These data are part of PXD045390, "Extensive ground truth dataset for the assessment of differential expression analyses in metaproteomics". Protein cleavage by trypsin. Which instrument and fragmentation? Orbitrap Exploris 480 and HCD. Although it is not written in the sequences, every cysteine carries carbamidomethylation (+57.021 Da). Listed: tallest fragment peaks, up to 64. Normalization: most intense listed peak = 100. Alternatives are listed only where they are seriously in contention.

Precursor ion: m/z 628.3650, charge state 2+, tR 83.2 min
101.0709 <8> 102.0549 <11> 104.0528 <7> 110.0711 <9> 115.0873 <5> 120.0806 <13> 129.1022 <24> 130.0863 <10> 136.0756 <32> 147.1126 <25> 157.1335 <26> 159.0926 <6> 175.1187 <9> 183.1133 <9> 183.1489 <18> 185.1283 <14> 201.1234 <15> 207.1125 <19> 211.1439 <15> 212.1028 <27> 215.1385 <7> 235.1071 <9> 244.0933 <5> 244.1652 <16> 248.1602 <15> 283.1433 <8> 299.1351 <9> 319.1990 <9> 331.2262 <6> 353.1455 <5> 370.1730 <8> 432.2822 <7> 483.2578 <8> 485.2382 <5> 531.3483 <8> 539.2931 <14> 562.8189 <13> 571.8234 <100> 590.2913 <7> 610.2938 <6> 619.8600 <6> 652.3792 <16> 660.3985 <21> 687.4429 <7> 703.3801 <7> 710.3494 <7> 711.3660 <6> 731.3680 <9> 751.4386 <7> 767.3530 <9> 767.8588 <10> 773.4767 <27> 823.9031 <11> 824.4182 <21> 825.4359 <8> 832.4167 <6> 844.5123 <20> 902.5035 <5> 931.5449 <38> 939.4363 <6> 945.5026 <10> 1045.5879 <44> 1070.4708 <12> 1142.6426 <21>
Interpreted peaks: 147.1126: y1 +K, 248.1602: y2 +T, 319.1990: y3 +A, 432.2822: y4 +L, 531.3483: y5 +V, 660.3985: y6 +E, 773.4767: y7 +I, 844.5123: y8 +A, 931.5449: y9 +S, 1045.5879: y10 +N, 1142.6426: y11 +P, 571.8234: y11(2+), 211.1439: b2 +IP, 483.2578: b5 +NSA, 129.1022: y1-H2O, 130.0863: y1-NH3, 562.8189: y11-H2O(2+), 183.1489: a2, 157.1335: int AI-CO, 185.1283: int AI, 212.1028: int PN, 299.1351: int PNS, 370.1730: int PNSA, 102.0549: imm(E)
Leading candidate: IPNSAIEVLATK [very high]
Molecular formula: C56H98N14O18 | Mass error: -2.3 ppm | Matched intensity: 58% | Backbone bonds with an ion: 11 of 11 | Order not shown by the fragments: none